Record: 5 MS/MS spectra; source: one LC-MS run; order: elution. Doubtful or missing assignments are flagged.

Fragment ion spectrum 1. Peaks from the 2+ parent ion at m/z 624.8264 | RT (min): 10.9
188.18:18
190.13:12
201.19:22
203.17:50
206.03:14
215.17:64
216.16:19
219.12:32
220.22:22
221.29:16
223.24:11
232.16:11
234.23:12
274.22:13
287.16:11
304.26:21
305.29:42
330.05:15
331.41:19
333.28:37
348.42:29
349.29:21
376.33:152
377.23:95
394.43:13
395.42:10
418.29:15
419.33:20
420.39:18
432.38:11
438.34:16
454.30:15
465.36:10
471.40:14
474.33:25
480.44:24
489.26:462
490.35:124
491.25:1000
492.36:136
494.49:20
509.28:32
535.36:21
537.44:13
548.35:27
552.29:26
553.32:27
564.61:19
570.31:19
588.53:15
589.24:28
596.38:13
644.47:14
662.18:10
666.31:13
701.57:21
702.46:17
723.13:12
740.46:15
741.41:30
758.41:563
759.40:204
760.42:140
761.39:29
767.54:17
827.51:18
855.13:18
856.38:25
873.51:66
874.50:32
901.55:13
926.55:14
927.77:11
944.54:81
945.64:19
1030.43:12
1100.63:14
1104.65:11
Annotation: 491.25 (y3+ +C[+57.0215]RR), 548.35 (y4+ +G), 873.51 (y7+ +STH), 376.33 (b1+ +[+304.2054]-A), 701.57 (b4+ +STH), 758.41 (b5+ +G), 474.33 (y3-NH3+), 856.38 (y7-NH3+), 741.41 (b5-NH3+), 348.42 (a1+), 492.36 (y3+ isotope), 759.40 (b5+ isotope), 874.50 (y7+ isotope)
Peptide call: [+304.2054]-ASTHGC[+57.0215]RR (prob. 0.25)

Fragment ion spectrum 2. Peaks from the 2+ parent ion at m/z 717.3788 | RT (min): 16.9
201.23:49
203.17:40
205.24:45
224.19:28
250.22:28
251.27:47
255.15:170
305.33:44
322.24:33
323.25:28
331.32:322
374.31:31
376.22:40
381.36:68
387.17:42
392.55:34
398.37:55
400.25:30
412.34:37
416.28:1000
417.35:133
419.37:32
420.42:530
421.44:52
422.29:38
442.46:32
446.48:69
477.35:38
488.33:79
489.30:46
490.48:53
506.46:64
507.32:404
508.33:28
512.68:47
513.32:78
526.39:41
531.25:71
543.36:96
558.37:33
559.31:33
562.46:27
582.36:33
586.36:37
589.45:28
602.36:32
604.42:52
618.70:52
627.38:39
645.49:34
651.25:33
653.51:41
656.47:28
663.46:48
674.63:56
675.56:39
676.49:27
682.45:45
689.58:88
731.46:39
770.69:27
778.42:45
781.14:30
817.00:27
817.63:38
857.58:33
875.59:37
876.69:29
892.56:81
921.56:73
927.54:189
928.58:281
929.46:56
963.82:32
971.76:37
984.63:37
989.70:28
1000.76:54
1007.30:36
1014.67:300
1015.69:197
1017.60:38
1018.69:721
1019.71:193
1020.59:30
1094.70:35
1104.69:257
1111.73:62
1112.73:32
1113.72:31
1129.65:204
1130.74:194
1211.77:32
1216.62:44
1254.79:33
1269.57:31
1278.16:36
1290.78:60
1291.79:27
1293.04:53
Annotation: none
Peptide call: no reliable match

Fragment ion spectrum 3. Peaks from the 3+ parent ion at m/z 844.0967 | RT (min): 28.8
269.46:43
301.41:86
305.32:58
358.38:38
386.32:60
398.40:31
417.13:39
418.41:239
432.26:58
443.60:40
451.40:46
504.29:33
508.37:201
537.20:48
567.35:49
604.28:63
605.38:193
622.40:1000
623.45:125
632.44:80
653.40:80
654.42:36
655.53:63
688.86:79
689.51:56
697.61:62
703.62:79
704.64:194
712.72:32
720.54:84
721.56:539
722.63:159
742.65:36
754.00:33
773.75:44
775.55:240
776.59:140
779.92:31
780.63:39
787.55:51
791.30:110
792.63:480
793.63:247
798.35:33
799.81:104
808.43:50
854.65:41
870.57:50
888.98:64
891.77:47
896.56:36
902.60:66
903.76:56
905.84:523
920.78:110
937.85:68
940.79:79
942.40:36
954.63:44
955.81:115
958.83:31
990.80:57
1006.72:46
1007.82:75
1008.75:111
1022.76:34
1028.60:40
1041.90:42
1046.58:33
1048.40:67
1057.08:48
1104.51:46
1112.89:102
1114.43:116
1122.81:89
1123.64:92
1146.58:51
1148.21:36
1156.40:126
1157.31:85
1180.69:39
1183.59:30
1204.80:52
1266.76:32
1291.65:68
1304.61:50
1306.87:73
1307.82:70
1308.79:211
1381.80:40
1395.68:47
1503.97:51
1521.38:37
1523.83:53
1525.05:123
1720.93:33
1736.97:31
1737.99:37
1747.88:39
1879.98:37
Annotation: none
Peptide call: unidentified

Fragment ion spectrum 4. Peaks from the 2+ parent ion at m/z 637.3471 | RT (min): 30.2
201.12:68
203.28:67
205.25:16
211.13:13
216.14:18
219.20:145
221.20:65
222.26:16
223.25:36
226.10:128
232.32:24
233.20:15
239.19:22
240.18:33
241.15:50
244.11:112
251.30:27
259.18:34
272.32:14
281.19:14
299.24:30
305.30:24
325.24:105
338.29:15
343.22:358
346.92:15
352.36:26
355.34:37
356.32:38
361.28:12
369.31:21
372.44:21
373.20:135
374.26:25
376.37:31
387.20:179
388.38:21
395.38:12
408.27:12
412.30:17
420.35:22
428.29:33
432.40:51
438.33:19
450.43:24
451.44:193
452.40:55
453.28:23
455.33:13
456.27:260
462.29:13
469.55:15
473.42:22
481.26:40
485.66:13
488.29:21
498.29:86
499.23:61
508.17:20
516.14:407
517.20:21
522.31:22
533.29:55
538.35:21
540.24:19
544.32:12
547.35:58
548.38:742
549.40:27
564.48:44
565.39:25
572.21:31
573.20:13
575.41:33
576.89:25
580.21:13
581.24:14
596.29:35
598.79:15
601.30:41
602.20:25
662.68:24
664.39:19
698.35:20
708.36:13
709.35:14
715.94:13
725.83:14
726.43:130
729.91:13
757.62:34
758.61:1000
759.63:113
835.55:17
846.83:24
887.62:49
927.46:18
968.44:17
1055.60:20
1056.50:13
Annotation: 451.44 (y1+ +K[+304.2054]), 548.38 (y2+ +P), 758.61 (y4+ +PL), 887.62 (y5+ +E), 387.20 (b3+ +[+42.0106]-TNE), 516.14 (b4+ +E), 726.43 (b6+ +PL), 240.18 (b2-H2O+), 241.15 (b2-NH3+), 498.29 (b4-H2O+), 596.29 (b5-NH3+), 488.29 (a4+), 698.35 (a6+), 388.38 (b3+ isotope), 452.40 (y1+ isotope), 517.20 (b4+ isotope), 549.40 (y2+ isotope), 759.63 (y4+ isotope)
Peptide call: [+42.0106]-TNEEPLPK[+304.2054] (prob. 0.40)

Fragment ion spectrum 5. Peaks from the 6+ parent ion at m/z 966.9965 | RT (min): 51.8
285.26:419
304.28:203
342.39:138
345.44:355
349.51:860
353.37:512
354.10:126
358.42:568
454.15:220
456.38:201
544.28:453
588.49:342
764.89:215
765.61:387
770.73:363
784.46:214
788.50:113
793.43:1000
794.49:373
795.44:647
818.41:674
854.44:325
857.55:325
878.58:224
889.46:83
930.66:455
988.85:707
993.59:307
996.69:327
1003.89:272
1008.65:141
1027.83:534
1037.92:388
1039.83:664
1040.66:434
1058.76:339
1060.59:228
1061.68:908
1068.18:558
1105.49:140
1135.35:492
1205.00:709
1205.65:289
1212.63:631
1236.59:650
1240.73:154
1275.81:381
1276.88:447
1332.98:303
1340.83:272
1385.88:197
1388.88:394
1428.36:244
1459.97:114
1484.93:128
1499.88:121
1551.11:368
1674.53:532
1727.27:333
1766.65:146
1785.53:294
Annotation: none
Peptide call: none found

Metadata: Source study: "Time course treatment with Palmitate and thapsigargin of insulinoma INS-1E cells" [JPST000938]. Species: Rattus rattus. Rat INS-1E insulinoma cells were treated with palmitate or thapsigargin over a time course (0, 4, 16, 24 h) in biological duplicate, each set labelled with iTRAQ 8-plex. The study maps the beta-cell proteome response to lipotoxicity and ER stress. Sample conditions: material: INS-1E insulinoma cells; strain: INS-1E. Protein digestion was performed with trypsin. Instrument: LTQ Orbitrap Velos (fragmentation by CID). Expect fragment mass errors of up to 0.5 m/z.